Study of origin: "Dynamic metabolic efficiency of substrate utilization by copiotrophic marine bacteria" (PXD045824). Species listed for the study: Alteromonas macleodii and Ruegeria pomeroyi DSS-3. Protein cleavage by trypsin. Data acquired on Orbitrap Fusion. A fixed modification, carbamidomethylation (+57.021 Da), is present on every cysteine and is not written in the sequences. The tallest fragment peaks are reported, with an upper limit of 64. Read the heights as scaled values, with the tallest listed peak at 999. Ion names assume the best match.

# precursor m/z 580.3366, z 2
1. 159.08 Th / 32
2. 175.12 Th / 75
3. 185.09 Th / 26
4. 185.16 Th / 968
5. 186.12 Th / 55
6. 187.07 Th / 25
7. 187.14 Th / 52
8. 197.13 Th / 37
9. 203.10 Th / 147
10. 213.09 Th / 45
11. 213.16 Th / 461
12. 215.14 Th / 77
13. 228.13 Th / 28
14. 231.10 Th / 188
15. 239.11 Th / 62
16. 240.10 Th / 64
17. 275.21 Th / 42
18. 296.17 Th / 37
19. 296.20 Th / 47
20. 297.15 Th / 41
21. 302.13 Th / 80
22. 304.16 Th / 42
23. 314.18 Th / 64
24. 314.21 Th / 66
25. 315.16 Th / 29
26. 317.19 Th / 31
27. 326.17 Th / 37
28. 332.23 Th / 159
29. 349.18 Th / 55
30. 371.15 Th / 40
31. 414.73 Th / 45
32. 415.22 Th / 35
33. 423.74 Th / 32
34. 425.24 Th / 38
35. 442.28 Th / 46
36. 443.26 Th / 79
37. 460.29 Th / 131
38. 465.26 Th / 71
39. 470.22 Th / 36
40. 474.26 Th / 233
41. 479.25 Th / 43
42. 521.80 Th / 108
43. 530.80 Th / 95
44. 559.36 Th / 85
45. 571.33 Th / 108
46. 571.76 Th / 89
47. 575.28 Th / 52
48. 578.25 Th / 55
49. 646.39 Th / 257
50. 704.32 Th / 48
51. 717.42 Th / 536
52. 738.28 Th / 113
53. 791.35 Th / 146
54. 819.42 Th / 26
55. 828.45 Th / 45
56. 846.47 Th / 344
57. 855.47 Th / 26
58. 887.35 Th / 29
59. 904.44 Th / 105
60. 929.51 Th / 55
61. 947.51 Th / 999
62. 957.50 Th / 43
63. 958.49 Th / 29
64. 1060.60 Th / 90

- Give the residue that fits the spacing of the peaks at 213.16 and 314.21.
  The separation is 101.05, consistent with threonine (T) at residue mass 101.05.

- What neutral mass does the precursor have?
  Neutral mass: 1158.659 Da; formula: (m/z − 1.00728) × 2.

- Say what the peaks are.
  m/z 275.21: y(2)
m/z 332.23: y(3)
m/z 460.29: y(4)
m/z 559.36: y(5)
m/z 646.39: y(6)
m/z 717.42: y(7)
m/z 846.47: y(8)
m/z 423.74: y(8)^2
m/z 947.51: y(9)
m/z 474.26: y(9)^2
m/z 1060.60: y(10)
m/z 530.80: y(10)^2
m/z 213.16: b(2)
m/z 314.21: b(3)
m/z 828.45: b(8)
m/z 442.28: y(4)-H2O
m/z 443.26: y(4)-NH3
m/z 414.73: y(8)-H2O^2
m/z 415.22: y(8)-NH3^2
m/z 929.51: y(9)-H2O
m/z 465.26: y(9)-H2O^2
m/z 521.80: y(10)-H2O^2
m/z 296.20: b(3)-H2O
m/z 185.16: a(2)
m/z 571.33: precursor-H2O^2
m/z 159.08: internal-AS
m/z 186.12: internal-GK
m/z 187.14: internal-LT-CO
m/z 197.13: internal-LT-H2O
m/z 203.10: internal-TE-CO
m/z 213.09: internal-TE-H2O
m/z 215.14: internal-LT
m/z 228.13: internal-VQ
m/z 231.10: internal-TE
m/z 302.13: internal-TEA
m/z 314.18: internal-QGK

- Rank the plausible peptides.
  VLTEASVQGKK
Reliability: firm

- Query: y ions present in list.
  y2, y3, y4, y5, y6, y7, y8, y9 and y10.

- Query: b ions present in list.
  b2, b3 and b8.

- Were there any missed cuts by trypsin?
  The number of missed sites is 1: after K10.